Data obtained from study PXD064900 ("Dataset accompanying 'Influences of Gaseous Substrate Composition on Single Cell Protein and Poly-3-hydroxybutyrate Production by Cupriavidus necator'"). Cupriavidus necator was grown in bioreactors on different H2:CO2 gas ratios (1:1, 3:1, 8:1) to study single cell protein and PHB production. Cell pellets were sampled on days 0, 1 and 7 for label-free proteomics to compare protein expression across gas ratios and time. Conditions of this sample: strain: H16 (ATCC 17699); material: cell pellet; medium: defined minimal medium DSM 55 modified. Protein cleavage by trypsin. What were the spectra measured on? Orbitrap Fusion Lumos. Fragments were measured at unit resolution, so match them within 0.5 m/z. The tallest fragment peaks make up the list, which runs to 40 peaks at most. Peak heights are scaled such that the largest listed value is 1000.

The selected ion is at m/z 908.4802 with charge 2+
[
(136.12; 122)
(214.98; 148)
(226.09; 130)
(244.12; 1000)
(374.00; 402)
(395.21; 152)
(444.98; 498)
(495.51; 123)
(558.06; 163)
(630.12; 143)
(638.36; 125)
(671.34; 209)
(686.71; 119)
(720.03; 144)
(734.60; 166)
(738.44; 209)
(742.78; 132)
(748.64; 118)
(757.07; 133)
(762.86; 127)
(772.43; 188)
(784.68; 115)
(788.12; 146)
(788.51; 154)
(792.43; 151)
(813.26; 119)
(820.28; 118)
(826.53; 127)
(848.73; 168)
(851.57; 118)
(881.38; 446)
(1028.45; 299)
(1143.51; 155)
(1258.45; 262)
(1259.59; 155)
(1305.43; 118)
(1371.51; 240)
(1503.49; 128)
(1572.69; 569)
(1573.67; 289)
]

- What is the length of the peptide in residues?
  16 residues in total.

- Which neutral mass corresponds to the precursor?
  In daltons, 1814.946, from (m/z − 1.00728) × 2.

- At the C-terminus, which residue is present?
  K (lysine).

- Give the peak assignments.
  136.12 → imm(Y)
226.09 → y2-H2O
244.12 → y2
374.00 → b3
444.98 → b4
558.06 → b5
630.12 → y11^2
671.34 → y6
686.71 → y12^2
788.12 → b7
881.38 → y8
1028.45 → y9
1143.51 → y10
1258.45 → y11
1259.59 → y11 13C
1371.51 → y12
1572.69 → b14
1573.67 → b14 13C

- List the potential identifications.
  (pyro)-QVYALDDFPLAIKDPK (confidence 99%)

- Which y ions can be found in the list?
  y2, y6, y8, y9, y10, y11 and y12.

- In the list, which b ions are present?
  b3, b4, b5, b7 and b14.

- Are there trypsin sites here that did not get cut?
  The peptide has 1, after K13.